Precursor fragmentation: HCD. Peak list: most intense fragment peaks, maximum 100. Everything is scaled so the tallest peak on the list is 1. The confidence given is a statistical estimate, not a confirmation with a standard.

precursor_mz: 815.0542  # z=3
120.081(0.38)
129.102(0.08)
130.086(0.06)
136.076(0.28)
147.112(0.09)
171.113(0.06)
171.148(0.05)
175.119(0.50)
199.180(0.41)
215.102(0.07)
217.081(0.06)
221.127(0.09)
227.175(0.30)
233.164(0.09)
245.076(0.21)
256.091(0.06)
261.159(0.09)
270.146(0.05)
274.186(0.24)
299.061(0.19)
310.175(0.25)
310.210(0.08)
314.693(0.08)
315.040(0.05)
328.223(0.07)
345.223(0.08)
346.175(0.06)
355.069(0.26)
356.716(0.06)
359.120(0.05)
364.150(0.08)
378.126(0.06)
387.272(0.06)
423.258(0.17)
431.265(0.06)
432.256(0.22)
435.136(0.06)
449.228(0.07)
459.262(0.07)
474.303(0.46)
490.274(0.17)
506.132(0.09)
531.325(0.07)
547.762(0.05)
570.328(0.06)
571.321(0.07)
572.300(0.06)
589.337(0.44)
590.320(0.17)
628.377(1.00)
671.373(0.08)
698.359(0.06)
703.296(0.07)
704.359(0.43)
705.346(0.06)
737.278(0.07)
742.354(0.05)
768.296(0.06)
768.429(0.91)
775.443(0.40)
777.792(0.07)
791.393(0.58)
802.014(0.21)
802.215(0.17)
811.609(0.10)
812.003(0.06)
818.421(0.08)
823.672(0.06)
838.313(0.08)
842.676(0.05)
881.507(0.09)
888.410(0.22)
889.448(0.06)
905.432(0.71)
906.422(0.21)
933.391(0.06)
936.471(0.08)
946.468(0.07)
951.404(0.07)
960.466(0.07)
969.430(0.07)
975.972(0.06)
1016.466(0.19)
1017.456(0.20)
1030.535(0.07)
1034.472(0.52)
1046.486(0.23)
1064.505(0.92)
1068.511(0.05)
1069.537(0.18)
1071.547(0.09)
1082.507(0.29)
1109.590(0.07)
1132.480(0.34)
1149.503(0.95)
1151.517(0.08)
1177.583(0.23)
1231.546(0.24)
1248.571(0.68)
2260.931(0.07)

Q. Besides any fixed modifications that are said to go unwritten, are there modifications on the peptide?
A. No reportable modification.

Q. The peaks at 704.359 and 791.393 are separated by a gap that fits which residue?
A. Delta = 87.034; match: serine (S) (residue mass 87.032).

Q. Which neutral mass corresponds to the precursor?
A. Computed: 2442.141 Da. Method: (m/z − 1.00728) × 3.

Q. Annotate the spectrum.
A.
- y1 +R, 175.12
- y2 +V, 274.19
- y3 +I, 387.27
- y4 +S, 474.30
- y5 +D, 589.34
- y6 +D, 704.36
- y7 +S, 791.39
- y8 +N, 905.43
- y9 +E, 1034.47
- y10 +D, 1149.50
- y11 +V, 1248.57
- b2 +LL, 227.18
- b3 +T, 328.22
- b5 +FD, 590.32
- b9, 1082.51
- y5-H2O, 571.32
- y8-NH3, 888.41
- y9-H2O, 1016.47
- y9-NH3, 1017.46
- y10-NH3, 1132.48
- y11-NH3, 1231.55
- b3-H2O, 310.21
- b5-H2O, 572.30
- b9-H2O, 1064.51
- b10-H2O, 1177.58
- a2, 199.18
- VD internal, 215.10
- DE-CO internal, 217.08
- DE internal, 245.08
- DEN internal, 359.12
- TFD internal, 364.15
- imm F, 120.08

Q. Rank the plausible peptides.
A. LLTFDFDETIVDENSDDSIVR
Probability: 0.99

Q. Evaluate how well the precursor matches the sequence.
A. The calculated m/z equals 815.0552; accordingly, the error equals -1.3 ppm.

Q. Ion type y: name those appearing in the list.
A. y1, y2, y3, y4, y5, y6, y7, y8, y9, y10 and y11.

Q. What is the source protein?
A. Phosphoethanolamine/phosphocholine phosphatase (PHOSPHO1, Q8TCT1), residues 28 to 48.